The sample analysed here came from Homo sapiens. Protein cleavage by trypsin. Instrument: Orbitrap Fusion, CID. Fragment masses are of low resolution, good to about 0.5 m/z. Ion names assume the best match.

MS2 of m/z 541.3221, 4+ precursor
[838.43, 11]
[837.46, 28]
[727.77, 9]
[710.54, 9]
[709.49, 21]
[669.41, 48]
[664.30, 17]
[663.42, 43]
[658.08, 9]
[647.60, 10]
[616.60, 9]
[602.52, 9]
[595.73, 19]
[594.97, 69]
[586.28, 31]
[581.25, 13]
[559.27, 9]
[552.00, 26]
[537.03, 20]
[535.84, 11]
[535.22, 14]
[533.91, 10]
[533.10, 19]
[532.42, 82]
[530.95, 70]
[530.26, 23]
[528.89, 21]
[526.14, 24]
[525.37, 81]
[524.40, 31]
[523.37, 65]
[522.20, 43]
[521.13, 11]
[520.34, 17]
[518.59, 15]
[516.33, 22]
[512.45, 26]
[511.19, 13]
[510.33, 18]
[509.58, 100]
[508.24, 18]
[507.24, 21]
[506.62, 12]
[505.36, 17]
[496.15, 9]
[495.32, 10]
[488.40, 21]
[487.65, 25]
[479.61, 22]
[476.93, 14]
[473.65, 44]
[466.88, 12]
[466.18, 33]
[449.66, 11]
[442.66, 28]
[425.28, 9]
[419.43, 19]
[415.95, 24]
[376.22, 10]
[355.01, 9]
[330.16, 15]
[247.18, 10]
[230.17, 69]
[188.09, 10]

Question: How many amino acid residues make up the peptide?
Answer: 12 amino acid residues.

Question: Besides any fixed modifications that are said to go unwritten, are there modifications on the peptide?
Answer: Yes, a TMT 6/10/11-plex tag on the N-terminus, a TMT 6/10/11-plex tag on K11 and a TMT 6/10/11-plex tag on K12.

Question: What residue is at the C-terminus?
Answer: K (lysine).

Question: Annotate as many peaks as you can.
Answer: 530.95 y5^2 | 594.97 y6^2 | 663.42 y7^2 | 837.46 b5 | 552.00 b7^2 | 709.49 b4 | 537.03 prec-H2O^4 | 419.43 b5^2 | 581.25 b3 | 838.43 b5+i | 376.22 y1 | 710.54 b4+i | 616.60 b8^2 | 727.77 y8^2

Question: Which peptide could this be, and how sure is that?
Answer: (+229.16)-HTLQQHQETPK(+229.16)K(+229.16) (confident, 99%)

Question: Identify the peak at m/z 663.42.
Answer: The ion y7^2 gives the peak at m/z 663.42; it corresponds to the last 7 residues (HQETPKK), charge 2+.

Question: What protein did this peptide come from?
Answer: FMR1-interacting protein NUFIP2 (NUFIP2, Q7Z417), residues 79 to 90.

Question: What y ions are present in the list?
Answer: y1, y5, y6, y7 and y8.